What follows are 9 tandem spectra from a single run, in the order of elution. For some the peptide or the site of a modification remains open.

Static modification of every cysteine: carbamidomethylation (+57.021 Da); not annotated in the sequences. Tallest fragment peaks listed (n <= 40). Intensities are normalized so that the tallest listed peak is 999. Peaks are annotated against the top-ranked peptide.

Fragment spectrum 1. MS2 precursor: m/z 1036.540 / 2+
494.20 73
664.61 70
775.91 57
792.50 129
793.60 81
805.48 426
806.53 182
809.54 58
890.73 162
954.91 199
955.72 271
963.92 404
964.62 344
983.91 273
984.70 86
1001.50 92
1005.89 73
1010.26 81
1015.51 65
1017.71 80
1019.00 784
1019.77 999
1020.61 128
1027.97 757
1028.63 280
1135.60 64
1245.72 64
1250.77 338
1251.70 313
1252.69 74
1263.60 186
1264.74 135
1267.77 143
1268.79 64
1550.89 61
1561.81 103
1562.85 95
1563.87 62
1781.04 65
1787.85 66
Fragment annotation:
- y7, 805.48
- y11, 1263.60
- y14 +GIK, 1561.81
- y16 +PE, 1787.85
- b7, 809.54
- b9 +PV, 1005.89
- b11 +FD, 1267.77
- y11-H2O, 1245.72
- b4-NH3, 494.20
- b6-NH3, 664.61
- b7-NH3, 792.50
- b10-NH3, 1135.60
- b11-NH3, 1250.77
- b17++ or y17-H2O++, 963.92
- prec-H2O++, 1027.97
- b7-NH3 isotope, 793.60
- y7 isotope, 806.53
- b11-NH3 isotope, 1251.70
- y11 isotope, 1264.74
- b11 isotope, 1268.79
- y14 isotope, 1562.85
Best match: QRPEGIKPVFDLGETEEK, 0.90
Bonds covered: 5 of 17; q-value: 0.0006

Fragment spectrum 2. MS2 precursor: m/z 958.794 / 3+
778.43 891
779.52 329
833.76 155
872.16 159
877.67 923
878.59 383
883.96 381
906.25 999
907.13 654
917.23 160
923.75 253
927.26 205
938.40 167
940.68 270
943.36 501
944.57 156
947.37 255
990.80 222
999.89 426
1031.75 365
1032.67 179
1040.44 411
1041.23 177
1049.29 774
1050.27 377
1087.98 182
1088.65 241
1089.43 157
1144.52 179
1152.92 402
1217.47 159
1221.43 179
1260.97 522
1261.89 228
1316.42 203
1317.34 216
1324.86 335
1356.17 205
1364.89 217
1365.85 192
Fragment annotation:
- y7, 778.43
- y8 +V, 877.67
- y16++, 917.23
- y18++ +ND, 1031.75
- y20++ +EI, 1152.92
- y21++ +E, 1217.47
- y22++ +S, 1260.97
- y23++ +Q, 1324.86
- b16++, 943.36
- b17++ +L, 999.89
- b18++ +V, 1049.29
- b21++ +SQE, 1221.43
- b24++ +TGE, 1364.89
- y9 or b17-H2O++, 990.80
- y7 isotope, 779.52
- y8 isotope, 878.59
Best match: LIQSEEINDTHIQTM(ox)DLVSQETGEK, 0.99
Bonds covered: 11 of 24; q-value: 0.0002

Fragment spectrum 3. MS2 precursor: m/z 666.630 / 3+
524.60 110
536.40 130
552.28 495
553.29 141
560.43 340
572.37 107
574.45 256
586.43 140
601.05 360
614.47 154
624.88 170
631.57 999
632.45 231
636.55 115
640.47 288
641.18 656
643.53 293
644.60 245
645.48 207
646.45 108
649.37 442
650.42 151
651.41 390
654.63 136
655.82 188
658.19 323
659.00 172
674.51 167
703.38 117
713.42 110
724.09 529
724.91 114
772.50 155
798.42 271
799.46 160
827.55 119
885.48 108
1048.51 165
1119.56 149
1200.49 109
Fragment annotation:
- y4, 552.28
- y5 +V, 651.41
- y6 +F, 798.42
- y10++, 643.53
- b8, 713.42
- b11++ +TQE, 536.40
- b12 +E, 1200.49
- b12++, 601.05
- b13++ +F, 674.51
- b14++ +V, 724.09
- b15-H2O++, 772.50
- y4 isotope, 553.29
- y6 isotope, 799.46
Best match: ASGPPSSETQEEFVDDFR, 0.60

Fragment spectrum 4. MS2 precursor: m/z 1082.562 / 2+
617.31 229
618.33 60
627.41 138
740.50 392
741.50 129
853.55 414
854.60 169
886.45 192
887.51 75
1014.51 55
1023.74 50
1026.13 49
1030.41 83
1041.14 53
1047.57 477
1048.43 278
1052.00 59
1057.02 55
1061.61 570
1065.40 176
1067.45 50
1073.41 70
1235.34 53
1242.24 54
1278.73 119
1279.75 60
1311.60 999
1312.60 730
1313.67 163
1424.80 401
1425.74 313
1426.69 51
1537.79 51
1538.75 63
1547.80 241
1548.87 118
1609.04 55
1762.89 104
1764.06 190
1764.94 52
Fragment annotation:
- y5, 617.31
- y8 +PTA, 886.45
- y9 +Q, 1014.51
- y12 +PAE, 1311.60
- y13 +L, 1424.80
- y14 +I, 1537.79
- y15 +A, 1609.04
- y19++, 1026.13
- b6, 627.41
- b7 +I, 740.50
- b8 +L, 853.55
- b12, 1278.73
- b15 +PTA, 1547.80
- y5 isotope, 618.33
- b7 isotope, 741.50
- b8 isotope, 854.60
- y8 isotope, 887.51
- b12 isotope, 1279.75
- y12 isotope, 1312.60
- y13 isotope, 1425.74
- b15 isotope, 1548.87
Best match: IEELAAILPAEQPTAPEEDK, 0.90
Bonds covered: 8 of 19; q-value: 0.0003

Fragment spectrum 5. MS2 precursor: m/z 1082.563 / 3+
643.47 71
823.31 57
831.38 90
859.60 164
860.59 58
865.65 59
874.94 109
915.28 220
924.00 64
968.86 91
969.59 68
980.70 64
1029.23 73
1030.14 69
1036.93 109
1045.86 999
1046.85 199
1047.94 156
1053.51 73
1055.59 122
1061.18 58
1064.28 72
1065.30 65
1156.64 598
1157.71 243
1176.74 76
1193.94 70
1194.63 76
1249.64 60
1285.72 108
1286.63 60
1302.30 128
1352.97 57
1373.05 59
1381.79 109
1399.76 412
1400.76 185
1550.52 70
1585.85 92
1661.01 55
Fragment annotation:
- y6, 643.47
- y8 +SE, 859.60
- y11 +PTV, 1156.64
- y12 +E, 1285.72
- y13 +N, 1399.76
- y15 +SV, 1585.85
- y19++, 969.59
- b11, 1194.63
- b16, 1661.01
- b16++, 831.38
- b17++ +S, 874.94
- b18++ +V, 924.00
- b20++ +NE, 1045.86
- b25++, 1302.30
- b26++ +T, 1352.97
- b30++, 1550.52
- b11-H2O, 1176.74
- b17-H2O++, 865.65
- b18-H2O++, 915.28
- b20-H2O++ or b20-NH3++, 1036.93
- y8 isotope, 860.59
- y11 isotope, 1157.71
- y12 isotope, 1286.63
- y13 isotope, 1400.76
Best match: ILDPSSHPLSFNPALASVNEPTVSETGPQLK, 0.90
Bonds covered: 11 of 30; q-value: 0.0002

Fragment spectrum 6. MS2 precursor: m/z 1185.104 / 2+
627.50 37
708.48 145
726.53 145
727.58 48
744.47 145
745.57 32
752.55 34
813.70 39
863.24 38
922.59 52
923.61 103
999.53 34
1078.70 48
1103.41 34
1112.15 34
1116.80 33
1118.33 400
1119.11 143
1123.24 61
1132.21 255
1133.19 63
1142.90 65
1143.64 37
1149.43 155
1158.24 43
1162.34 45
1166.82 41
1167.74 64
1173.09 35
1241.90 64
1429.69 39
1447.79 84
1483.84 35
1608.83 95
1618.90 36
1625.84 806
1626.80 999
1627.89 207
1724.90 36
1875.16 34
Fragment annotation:
- y7, 752.55
- y9 +GI, 922.59
- y11 +GV, 1078.70
- y16, 1625.84
- y17 +V, 1724.90
- y17++, 863.24
- b7, 744.47
- b10 +PGT, 999.53
- b14, 1447.79
- b19, 1875.16
- y16-NH3, 1608.83
- b6-H2O, 627.50
- b7-H2O, 726.53
- b14-H2O, 1429.69
- b7-H2O isotope, 727.58
- b7 isotope, 745.57
- y16 isotope, 1626.80
Best match: TTLTDLVPGTEYGVGISAVM(ox)NSK, 0.90
Bonds covered: 7 of 22; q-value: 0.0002

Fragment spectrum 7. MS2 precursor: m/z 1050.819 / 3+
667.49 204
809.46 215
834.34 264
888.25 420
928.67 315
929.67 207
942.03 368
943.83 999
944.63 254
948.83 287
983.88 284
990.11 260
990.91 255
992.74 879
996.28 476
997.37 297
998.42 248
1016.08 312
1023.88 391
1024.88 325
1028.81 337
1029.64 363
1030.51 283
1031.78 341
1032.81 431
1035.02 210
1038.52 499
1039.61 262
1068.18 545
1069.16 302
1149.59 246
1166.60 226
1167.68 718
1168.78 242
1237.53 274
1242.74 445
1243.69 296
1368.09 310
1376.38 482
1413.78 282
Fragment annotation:
- y9, 1038.52
- y10 +Q, 1166.60
- y11 +A, 1237.53
- y21++, 1242.74
- y24++ +PAV, 1376.38
- b7, 667.49
- b11, 1167.68
- y17++ or b18++, 992.74
- b11-H2O or y10-NH3, 1149.59
- y9 isotope, 1039.61
- b11 isotope, 1168.78
Best match: TAVQPAVCQVIGM(ox)YDYTAQNDDELAFSK, 0.90
Bonds covered: 6 of 27; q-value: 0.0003

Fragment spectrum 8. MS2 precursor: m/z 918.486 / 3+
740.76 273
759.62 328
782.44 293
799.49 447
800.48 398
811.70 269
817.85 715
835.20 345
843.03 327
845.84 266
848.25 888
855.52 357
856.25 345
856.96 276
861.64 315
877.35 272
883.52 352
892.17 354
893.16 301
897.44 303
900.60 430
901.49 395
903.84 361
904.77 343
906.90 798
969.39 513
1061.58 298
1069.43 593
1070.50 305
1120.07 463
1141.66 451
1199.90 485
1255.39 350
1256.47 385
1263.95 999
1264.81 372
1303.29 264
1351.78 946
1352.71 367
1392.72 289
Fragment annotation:
- y6, 759.62
- y10, 1141.66
- y12 +PL, 1351.78
- y13++ +K, 740.76
- y15++ +SQ, 848.25
- y17++ +LE, 969.39
- y19++ +SL, 1069.43
- y20++ +T, 1120.07
- y21++ +C, 1199.90
- y22++ +Q, 1263.95
- y22+++, 843.03
- b15++, 855.52
- y12 isotope, 1352.71
Best match: QVQCTSLLESQKPLPDAVLEELQK, 0.90
Bonds covered: 11 of 23; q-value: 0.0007

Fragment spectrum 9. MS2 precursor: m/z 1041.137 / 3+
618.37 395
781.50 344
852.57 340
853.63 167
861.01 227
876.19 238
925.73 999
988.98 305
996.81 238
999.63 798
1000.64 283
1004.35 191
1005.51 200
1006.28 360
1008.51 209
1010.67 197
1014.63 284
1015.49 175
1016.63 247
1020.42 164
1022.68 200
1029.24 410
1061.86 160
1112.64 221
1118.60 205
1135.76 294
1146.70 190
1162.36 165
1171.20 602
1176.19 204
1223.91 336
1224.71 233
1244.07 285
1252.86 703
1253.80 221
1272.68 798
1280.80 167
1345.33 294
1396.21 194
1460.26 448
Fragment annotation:
- y7, 618.37
- y8 +Y, 781.50
- y9 +A, 852.57
- y10 +F, 999.63
- y11 +I, 1112.64
- y12 +C, 1272.68
- b15++, 876.19
- b16++ +V, 925.73
- b17++ +C, 1005.51
- b18++ +I, 1061.86
- b19++ +F, 1135.76
- b20++ +A, 1171.20
- b21++ +Y, 1252.86
- b23++ or y24-H2O++, 1345.33
- y10 isotope, 1000.64
Best match: DIGEEM(ox)LQHAFEGYNVCIFAYGQTGAGK, 0.90
Bonds covered: 7 of 27; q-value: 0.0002

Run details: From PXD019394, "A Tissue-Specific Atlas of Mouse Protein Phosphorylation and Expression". The sample material stems from Mus musculus. Tissue protein extracts separated by SDS-PAGE (65 µg), gel slices digested in-gel with trypsin; phosphopeptides enriched by SCX fractionation and IMAC; LC-MS/MS on LTQ-Velos-Orbitrap. Sample conditions: run type: fraction series; material: brain; extract: whole proteome, in-gel tryptic digest; fraction: 3. The enzyme used for digestion was trypsin. Fragmentation | CID. Fragment tolerance: 0.5 m/z.